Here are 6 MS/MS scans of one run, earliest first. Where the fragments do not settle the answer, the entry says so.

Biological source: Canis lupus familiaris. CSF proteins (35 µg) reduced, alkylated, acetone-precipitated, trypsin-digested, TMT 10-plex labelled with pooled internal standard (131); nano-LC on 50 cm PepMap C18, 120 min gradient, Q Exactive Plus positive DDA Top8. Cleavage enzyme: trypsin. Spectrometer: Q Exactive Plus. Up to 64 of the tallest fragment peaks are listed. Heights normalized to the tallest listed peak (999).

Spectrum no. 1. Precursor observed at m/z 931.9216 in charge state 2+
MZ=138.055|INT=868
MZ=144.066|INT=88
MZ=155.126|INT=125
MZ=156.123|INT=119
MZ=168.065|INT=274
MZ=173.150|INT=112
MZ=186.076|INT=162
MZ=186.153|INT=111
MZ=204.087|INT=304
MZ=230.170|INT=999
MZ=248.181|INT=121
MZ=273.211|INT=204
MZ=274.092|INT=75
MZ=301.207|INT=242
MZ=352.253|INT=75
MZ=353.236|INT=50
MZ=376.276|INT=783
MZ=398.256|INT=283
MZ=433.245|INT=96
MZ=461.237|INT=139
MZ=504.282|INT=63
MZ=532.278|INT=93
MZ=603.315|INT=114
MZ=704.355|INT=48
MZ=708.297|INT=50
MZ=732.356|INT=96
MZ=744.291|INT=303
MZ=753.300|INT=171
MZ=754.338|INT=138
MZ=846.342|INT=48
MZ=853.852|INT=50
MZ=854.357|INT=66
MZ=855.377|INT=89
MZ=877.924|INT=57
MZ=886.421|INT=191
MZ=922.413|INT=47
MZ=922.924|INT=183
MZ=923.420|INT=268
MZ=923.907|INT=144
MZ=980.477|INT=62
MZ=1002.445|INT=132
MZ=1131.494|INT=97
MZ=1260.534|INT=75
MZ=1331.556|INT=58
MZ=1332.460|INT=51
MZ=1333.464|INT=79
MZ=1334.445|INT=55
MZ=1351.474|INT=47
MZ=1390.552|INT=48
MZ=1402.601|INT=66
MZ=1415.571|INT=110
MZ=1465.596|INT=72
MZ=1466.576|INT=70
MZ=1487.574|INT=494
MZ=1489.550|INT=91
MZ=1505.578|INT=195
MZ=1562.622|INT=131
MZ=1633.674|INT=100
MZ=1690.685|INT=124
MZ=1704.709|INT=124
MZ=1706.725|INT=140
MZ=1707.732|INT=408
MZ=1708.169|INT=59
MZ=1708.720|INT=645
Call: [+229.1629]-AC[+57.0215]AAEESGANC[+57.0215]DK[+229.1629] with a sodium ion in place of a proton (+21.982 Da) (unlocalised)
How sure: fairly confident, 90%
What each peak is: 230.170 tag ion, 273.211 a1, 301.207 b1, 376.276 y1, 433.245 a2, 461.237 b2, 504.282 a3, 532.278 b3, 603.315 b4, 704.355 a5, 732.356 b5, 922.924 prec-H2O^2, 923.420 prec-NH3^2, 1002.445 y7, 1131.494 y8, 1260.534 y9, 1331.556 y10, 1402.601 y11, 1487.574 b12, 1562.622 y12

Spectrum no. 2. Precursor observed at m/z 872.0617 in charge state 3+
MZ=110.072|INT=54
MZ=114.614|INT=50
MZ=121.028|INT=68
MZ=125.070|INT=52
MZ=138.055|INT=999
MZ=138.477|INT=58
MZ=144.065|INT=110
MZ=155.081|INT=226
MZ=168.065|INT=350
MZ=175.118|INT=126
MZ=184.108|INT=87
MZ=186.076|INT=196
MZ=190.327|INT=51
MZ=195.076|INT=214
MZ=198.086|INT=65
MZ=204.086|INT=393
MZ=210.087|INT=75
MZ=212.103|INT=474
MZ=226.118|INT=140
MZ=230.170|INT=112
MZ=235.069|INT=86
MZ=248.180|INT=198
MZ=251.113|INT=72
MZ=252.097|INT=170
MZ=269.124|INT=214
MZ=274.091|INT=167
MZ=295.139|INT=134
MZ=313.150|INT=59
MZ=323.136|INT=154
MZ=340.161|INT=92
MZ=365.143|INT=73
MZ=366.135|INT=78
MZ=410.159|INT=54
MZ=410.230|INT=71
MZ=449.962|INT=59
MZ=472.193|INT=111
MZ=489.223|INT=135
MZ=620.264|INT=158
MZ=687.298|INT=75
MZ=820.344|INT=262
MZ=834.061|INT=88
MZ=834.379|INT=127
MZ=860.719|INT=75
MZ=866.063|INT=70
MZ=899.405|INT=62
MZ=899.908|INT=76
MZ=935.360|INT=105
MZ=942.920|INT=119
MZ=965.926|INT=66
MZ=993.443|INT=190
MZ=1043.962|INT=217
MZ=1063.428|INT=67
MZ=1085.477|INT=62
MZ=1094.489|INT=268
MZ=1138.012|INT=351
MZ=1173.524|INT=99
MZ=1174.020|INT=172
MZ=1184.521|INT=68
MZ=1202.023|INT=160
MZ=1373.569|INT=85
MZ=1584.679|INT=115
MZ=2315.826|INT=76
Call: NPGASTTTSGRPNPGGVQDAEMGPC[+57.0215]R
How sure: confident, 99%
Bond coverage: 16 of 25
What each peak is: 155.081 int PG, 175.118 y1, 184.108 a2, 195.076 b2-NH3, 212.103 b2, 226.118 int PGA, 251.113 b3-H2O, 252.097 b3-NH3, 269.124 b3, 313.150 int PGAS, 323.136 b4-NH3, 340.161 b4, 410.159 b5-NH3, 472.193 y4-NH3, 489.223 y4, 620.264 y5, 687.298 y13^2, 820.344 y7, 866.063 prec-H2O^3, 899.405 y17^2, 899.908 y17^2 isotope, 935.360 y8, 942.920 y18^2, 993.443 y19^2, 1043.962 y20^2, 1063.428 y9, 1085.477 y21-H2O^2, 1094.489 y21^2, 1138.012 y22^2, 1173.524 y23^2, 1174.020 y23^2 isotope, 1202.023 y24^2, 1373.569 y13, 1584.679 y15

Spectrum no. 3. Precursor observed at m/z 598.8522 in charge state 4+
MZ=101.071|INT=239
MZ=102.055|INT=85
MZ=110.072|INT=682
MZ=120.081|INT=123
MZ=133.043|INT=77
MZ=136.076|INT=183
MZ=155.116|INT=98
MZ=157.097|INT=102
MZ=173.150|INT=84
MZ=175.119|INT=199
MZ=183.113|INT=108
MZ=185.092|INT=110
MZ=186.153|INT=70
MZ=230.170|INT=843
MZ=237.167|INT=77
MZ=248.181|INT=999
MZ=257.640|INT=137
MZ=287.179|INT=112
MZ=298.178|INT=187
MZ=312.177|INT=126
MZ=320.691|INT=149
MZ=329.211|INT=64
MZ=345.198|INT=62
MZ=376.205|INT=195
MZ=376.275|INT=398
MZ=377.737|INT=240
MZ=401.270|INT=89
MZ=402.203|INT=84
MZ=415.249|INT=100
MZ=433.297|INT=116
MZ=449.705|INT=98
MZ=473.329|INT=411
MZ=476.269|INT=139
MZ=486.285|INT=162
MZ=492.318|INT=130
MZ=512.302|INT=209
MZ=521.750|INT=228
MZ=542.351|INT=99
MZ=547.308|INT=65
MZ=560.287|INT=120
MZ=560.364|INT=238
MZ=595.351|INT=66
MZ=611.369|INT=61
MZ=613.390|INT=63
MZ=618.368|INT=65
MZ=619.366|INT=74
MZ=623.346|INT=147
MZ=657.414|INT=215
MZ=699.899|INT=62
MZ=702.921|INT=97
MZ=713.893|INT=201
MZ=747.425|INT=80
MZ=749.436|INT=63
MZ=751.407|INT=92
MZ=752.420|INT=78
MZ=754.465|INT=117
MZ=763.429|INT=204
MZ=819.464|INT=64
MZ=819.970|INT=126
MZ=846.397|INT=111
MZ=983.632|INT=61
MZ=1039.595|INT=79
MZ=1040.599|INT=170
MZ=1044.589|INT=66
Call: [+229.1629]-ARGQAHQPSVYVLPPSPK[+229.1629] at M+2
How sure: leaning, 65%
What each peak is: 101.071 Q immonium, 110.072 H immonium, 136.076 Y immonium, 230.170 tag ion, 237.167 y2^2, 329.211 y4^2, 376.275 y1, 377.737 y5^2, 473.329 y2, 542.351 y3-H2O, 560.364 y3, 657.414 y4, 754.465 y5

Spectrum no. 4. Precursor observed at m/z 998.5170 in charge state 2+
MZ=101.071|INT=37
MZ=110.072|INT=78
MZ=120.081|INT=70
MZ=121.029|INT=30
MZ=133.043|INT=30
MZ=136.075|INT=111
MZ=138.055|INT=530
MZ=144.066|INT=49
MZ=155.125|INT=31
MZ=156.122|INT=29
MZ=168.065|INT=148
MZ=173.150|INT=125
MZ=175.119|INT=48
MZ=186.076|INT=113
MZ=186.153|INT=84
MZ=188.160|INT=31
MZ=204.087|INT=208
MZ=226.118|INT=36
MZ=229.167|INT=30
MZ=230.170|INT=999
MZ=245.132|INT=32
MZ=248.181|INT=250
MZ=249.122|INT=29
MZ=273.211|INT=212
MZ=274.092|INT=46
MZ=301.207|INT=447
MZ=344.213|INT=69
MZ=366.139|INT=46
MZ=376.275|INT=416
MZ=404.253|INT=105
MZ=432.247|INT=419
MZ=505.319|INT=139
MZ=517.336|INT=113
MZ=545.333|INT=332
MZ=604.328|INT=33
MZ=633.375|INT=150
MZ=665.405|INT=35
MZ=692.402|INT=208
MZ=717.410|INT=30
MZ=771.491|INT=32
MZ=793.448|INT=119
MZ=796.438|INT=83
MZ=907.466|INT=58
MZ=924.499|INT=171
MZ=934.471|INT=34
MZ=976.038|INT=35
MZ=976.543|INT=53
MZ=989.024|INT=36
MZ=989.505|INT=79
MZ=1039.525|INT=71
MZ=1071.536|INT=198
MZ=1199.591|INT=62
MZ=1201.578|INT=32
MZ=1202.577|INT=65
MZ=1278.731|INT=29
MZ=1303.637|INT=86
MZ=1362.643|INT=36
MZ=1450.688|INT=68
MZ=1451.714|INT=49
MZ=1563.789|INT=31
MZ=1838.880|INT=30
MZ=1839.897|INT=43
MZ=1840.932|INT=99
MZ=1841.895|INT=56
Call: [+229.1629]-AMLFTYDQYQEK[+229.1629] at M+1
How sure: confident, 99%
Bond coverage: 11 of 11
What each peak is: 101.071 Q immonium, 120.081 F immonium, 136.075 Y immonium, 230.170 tag ion, 245.132 int ML, 249.122 int FT, 273.211 a1, 301.207 b1, 376.275 y1, 404.253 a2, 432.247 b2, 505.319 y2, 517.336 a3, 545.333 b3, 633.375 y3, 692.402 b4, 793.448 b5, 796.438 y4, 907.466 y5-NH3, 924.499 y5, 989.505 prec-NH3^2, 1039.525 y6, 1071.536 b7, 1199.591 b8, 1202.577 y7, 1303.637 y8, 1450.688 y9, 1563.789 y10

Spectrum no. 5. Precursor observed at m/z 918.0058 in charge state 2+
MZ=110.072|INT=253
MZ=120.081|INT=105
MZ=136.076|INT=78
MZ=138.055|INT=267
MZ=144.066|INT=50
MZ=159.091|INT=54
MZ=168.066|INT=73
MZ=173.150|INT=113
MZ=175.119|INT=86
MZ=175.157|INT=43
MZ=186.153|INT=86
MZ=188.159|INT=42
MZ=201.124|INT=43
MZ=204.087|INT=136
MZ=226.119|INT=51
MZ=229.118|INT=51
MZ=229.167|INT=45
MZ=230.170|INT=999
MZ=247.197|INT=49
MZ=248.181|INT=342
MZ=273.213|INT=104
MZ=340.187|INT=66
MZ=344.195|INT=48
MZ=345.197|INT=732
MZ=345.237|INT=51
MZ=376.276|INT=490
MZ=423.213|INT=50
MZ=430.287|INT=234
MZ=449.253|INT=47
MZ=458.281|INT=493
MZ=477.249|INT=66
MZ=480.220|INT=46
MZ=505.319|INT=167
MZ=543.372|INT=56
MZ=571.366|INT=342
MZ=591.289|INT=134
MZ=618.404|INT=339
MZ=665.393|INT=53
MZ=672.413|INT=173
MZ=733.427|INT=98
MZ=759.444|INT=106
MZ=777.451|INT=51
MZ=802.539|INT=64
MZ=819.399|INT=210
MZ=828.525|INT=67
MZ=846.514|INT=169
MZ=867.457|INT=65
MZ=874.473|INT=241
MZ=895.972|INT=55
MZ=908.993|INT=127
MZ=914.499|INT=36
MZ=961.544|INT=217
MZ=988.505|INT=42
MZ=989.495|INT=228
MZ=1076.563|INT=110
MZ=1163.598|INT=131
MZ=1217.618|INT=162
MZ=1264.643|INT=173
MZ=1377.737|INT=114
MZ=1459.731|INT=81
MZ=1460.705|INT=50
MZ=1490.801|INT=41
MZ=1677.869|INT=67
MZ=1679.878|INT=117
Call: [+229.1629]-DILTSN[+0.9840]DIDIEK[+229.1629]
How sure: confident, 99%
Bond coverage: 11 of 11
What each peak is: 201.124 int DI-CO, 229.118 int DI, 230.170 tag ion, 345.197 b1, 376.276 y1, 430.287 a2, 458.281 b2, 505.319 y2, 543.372 a3, 571.366 b3, 618.404 y3, 672.413 b4, 733.427 y4, 759.444 b5, 846.514 y5, 874.473 b6, 908.993 prec-H2O^2, 961.544 y6, 989.495 b7, 1076.563 y7, 1163.598 y8, 1217.618 b9, 1264.643 y9, 1377.737 y10, 1459.731 b11, 1490.801 y11

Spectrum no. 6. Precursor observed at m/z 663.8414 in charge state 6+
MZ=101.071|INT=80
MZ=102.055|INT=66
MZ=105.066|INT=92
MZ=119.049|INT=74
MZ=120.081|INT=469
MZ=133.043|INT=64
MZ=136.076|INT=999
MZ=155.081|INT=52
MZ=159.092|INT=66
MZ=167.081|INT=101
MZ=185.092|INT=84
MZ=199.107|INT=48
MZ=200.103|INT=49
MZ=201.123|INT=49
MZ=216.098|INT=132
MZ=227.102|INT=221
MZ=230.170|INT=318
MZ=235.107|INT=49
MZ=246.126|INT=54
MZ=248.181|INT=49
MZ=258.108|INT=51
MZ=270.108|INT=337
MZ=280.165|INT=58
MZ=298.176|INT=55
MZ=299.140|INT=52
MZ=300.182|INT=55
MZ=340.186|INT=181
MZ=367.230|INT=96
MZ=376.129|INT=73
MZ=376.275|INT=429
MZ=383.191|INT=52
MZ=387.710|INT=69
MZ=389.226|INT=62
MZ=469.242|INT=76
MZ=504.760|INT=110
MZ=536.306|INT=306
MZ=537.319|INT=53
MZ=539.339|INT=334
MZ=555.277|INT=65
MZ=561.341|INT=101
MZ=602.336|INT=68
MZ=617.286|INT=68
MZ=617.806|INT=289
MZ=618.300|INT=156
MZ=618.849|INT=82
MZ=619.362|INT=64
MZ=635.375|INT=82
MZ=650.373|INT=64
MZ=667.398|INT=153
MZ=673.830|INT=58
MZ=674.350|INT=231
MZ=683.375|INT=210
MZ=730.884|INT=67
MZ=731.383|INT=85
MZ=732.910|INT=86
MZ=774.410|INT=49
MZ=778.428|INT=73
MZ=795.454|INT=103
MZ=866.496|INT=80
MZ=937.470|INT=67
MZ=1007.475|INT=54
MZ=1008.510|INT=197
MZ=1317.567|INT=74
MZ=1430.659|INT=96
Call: SQC[+57.0215]LAEVERDELPGDLPSLAADFVEDK[+229.1629]EVC[+57.0215]K[+229.1629]
How sure: fairly confident, 90%
Bond coverage: 11 of 30
What each peak is: 101.071 Q immonium, 102.055 E immonium, 120.081 F immonium, 133.043 C(cam) immonium, 216.098 b2, 230.170 tag ion, 258.108 int AAD, 270.108 int PGD, 280.165 int LPS-H2O, 298.176 int LPS, 340.186 int ELP, 376.129 b3, 376.275 y1, 383.191 int LPGD, 536.306 y2, 555.277 int PSLAAD, 561.341 y5^2, 602.336 int EDK[+229.1629], 618.849 y6^2, 635.375 y3, 683.375 y7^2, 732.910 y8^2, 1317.567 b11, 1430.659 b12